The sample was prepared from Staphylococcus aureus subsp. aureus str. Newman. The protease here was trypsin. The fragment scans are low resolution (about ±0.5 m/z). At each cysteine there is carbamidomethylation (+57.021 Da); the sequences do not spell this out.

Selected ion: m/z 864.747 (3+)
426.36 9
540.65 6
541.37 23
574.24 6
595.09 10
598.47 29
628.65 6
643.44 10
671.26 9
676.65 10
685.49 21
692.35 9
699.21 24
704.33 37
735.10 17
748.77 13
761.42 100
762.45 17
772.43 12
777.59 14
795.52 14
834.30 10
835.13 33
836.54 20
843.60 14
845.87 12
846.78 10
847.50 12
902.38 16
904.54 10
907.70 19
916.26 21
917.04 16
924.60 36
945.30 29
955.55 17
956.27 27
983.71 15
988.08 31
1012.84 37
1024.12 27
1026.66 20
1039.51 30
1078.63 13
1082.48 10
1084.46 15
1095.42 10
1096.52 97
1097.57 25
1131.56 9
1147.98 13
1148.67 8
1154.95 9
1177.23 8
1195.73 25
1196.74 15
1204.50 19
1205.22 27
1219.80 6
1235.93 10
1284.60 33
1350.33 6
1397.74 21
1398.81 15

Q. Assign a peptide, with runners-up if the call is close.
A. YSDILDK[+8.0142]YDYIVGDYGYDQLR[+10.0083] [0.99]

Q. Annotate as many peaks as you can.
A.
426.36  y3
541.37  y4
574.24  b5-H2O
598.47  y10++
704.33  y5
748.77  b12++
761.42  y6
762.45  y6 M+1
777.59  b13++
835.13  b14++
843.60  b7
924.60  y7
945.30  b16++
1026.66  b17++
1039.51  y8
1096.52  y9
1097.57  y9 M+1
1147.98  b19++
1195.73  b20-H2O++ or y10
1204.50  b20++
1284.60  b10
1397.74  b11
1398.81  b11 M+1

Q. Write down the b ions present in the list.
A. b7, b10, b11, b12, b13, b14, b16, b17, b19 and b20.

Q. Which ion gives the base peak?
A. Ion y6 is the peak at m/z 761.42: the last 6 residues (GYDQLR), charge 1+.

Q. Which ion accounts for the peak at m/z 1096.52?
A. For m/z 1096.52, the assignment is y9: the last 9 residues (GDYGYDQLR), charge 1+.